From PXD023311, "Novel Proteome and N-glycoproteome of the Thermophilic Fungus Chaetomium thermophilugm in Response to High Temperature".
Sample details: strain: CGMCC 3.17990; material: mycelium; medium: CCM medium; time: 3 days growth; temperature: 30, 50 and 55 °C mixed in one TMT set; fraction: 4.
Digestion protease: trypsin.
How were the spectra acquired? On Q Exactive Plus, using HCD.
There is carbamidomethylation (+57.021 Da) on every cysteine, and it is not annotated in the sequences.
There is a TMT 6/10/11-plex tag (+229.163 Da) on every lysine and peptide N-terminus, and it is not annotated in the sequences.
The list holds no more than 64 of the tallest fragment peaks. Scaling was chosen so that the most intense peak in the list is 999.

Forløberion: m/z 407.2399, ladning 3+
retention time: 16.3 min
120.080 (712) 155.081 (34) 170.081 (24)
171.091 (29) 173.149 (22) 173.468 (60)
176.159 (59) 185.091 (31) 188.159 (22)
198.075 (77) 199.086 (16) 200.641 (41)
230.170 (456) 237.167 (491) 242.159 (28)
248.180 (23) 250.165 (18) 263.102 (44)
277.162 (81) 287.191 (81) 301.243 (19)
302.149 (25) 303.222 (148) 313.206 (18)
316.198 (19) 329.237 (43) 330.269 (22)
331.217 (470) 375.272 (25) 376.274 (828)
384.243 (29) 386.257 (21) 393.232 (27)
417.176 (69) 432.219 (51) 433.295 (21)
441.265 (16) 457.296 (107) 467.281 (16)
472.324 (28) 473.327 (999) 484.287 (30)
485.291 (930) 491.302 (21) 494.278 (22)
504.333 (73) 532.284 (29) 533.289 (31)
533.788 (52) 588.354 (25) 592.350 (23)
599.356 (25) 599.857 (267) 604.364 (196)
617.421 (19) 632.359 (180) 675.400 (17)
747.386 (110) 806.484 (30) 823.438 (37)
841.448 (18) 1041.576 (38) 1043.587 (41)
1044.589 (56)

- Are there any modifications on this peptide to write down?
  Negative.

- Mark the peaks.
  {"imm F": 120.080, "internal-PG": 155.081, "intact tag": 230.170, "y2 2+": 237.167, "internal-FD": 263.102, "internal-PGF": 302.149, "a1": 303.222, "b1": 331.217, "y1": 376.274, "internal-PGFD": 417.176, "a3": 457.296, "b3-H2O": 467.281, "y2": 473.327, "b3": 485.291, "y3": 588.354, "a4": 604.364, "b4": 632.359, "b5": 747.386}

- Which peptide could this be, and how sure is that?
  TPGFDPK
Certainty: fairly high
Runners-up: none in contention

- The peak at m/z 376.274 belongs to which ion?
  m/z 376.274 is identified as y1, representing the last residue (K), charge 1+.

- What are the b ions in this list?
  b1, b3, b4 and b5.

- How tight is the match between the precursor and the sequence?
  The calculated m/z is 407.2411, so the error is -2.9 ppm.

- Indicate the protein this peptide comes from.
  SGNH hydrolase-type esterase domain-containing protein (CTHT_0024070, G0S548, Chaetomium thermophilum), residues 187 to 193.